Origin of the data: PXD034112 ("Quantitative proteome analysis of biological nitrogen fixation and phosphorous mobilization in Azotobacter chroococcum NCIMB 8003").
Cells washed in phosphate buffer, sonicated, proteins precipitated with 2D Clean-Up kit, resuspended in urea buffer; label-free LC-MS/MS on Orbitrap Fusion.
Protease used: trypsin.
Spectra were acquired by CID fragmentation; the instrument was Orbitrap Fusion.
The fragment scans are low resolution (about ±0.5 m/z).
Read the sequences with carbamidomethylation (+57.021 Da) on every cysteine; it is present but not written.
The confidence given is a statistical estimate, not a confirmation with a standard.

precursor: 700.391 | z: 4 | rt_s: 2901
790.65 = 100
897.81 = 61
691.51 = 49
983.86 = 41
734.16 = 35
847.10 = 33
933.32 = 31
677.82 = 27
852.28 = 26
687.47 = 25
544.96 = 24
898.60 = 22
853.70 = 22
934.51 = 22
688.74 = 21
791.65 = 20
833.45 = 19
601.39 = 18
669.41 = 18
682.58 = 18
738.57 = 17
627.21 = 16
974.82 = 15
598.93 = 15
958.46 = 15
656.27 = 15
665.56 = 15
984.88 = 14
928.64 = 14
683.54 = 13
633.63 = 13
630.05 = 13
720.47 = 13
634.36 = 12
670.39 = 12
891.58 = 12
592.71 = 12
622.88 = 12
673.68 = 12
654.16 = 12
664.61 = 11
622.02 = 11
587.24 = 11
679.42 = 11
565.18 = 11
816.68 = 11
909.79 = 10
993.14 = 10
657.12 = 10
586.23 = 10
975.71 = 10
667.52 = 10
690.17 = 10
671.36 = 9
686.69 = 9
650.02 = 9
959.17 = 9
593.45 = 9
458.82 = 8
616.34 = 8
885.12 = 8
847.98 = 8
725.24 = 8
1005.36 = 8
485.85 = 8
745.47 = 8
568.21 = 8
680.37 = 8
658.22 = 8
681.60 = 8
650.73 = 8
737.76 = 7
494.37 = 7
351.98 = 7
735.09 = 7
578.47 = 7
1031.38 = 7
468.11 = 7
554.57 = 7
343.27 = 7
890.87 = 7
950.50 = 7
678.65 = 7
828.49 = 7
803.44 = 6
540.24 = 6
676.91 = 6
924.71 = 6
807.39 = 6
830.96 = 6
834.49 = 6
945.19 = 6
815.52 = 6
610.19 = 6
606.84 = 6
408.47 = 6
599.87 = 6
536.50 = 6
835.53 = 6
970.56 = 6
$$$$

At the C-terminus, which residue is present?
Residue: lysine (K).

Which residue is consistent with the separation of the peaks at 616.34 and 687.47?
Subtraction gives 71.13, which matches the residue mass of alanine (A) (71.04).

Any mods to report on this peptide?
Negative.

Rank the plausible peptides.
KVYNQSLTATLIEAHGEKQAEQIVK 0.99

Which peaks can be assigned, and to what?
616.34: y5, 669.41: y12^2+ or y6-18, 687.47: y6, 720.47: b6, 734.16: y13^2+, 790.65: y14^2+, 833.45: b7, 834.49: b7 iso1, 847.10: y15^2+, 897.81: y16^2+, 928.64: b17^2+, 933.32: y17^2+, 983.86: y18^2+